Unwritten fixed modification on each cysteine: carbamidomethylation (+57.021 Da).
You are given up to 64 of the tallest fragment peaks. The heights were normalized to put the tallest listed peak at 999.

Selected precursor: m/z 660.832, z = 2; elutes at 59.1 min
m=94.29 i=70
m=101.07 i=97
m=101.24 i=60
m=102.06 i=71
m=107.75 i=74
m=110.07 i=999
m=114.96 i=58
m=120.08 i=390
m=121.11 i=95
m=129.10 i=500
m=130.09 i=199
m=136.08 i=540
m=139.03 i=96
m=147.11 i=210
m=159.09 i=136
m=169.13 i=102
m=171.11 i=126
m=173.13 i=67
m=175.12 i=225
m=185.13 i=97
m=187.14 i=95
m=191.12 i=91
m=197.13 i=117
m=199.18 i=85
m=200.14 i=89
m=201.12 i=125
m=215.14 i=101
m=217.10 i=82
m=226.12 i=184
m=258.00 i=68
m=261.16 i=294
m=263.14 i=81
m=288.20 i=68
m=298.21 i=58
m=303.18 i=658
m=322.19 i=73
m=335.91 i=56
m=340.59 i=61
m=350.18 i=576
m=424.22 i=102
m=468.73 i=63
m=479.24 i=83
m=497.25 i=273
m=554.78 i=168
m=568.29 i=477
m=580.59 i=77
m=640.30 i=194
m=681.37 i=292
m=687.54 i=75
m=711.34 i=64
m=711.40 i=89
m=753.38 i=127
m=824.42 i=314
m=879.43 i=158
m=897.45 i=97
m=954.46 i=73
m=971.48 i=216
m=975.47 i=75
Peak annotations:
147.11	y1 +K
261.16	y2 +N
424.22	y3 +Y
640.30	y5 +SE
753.38	y6 +I
824.42	y7 +A
971.48	y8 +F
554.78	y9++ +H
350.18	b3 +[Formyl]-ALH
497.25	b4 +F
568.29	b5 +A
681.37	b6 +I
897.45	b8 +SE
129.10	y1-H2O
130.09	y1-NH3
954.46	y8-NH3
479.24	b4-H2O
879.43	b8-H2O
185.13	a2
322.19	a3
173.13	int IS-CO
201.12	int IS
102.06	imm. E
110.07	imm. H
120.08	imm. F
136.08	imm. Y
Suggested sequence: [Formyl]-ALHFAISEYNK, 0.85
Formula: C61H89N15O18; Calculated mass: 1319.6510 Da; Backbone bonds with an ion: 8 of 10; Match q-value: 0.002; Precursor neutral mass: 1319.649 Da

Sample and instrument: Cleaved with trypsin. Which instrument and fragmentation? Q Exactive HF and HCD.